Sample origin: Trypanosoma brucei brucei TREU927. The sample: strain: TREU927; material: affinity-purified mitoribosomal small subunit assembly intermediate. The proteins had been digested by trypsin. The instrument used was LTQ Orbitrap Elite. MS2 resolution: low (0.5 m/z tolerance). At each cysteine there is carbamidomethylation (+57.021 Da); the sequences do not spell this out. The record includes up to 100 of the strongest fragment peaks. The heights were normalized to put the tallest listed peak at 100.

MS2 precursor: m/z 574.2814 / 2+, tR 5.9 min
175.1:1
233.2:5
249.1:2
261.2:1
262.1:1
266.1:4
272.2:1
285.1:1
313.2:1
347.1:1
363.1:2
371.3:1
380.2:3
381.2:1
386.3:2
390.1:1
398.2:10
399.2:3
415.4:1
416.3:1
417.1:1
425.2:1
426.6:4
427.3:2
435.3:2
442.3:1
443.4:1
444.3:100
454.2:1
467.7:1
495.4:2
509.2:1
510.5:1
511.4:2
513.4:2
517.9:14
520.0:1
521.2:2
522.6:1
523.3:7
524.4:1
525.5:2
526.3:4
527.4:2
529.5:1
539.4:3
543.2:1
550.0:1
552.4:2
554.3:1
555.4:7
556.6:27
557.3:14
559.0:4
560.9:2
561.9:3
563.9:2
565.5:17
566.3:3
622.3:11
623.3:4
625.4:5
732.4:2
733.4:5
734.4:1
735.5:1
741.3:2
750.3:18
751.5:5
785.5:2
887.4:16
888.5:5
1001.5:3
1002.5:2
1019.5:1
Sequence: LFHQVCTDK (firm, 99%)
Formula: C50H78N14O15S
Precursor error: -0.8 ppm
Intensity explained: 66%
Species: Trypanosoma brucei
Precursor neutral mass: 1146.548 Da
Residues the ladder does not order: T7-D8
Fragment annotation: 233.2 = a2 | 380.2 = b3-H2O | 398.2 = b3 | 399.2 = b3+i | 444.3 = y7^2 | 517.9 = y8^2 | 523.3 = y4 | 524.4 = y4+i | 526.3 = b4 | 527.4 = b4+i | 565.5 = precursor-H2O^2 | 622.3 = y5 | 623.3 = y5+i | 625.4 = b5 | 733.4 = y6-NH3 | 734.4 = y6-NH3+i | 750.3 = y6 | 751.5 = y6+i | 785.5 = b6 | 887.4 = y7 | 888.5 = y7+i | 1001.5 = b8 | 1002.5 = b8+i